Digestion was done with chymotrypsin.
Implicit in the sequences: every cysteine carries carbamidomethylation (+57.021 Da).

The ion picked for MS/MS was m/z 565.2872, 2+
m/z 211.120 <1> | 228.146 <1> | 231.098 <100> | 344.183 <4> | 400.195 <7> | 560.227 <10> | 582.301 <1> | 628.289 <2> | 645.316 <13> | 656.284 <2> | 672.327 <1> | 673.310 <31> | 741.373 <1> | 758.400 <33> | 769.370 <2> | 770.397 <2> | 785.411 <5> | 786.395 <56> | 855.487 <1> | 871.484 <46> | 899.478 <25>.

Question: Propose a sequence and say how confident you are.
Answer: ARGDCLIIPD
Certainty: almost certain

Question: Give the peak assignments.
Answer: 231.098 [y2]; 786.395 [b7]; 871.484 [a8]; 758.400 [a7]; 673.310 [b6]; 899.478 [b8]; 645.316 [a6]; 560.227 [b5]; 400.195 [b4]; 344.183 [y3]; 656.284 [b6-NH3]; 769.370 [b7-NH3]; 211.120 [b2-NH3]; 228.146 [b2]

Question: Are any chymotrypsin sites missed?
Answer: 1 found, after L6.

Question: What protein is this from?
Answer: Glutamate dehydrogenase (gdh-1, Q23621), residues 399 to 408.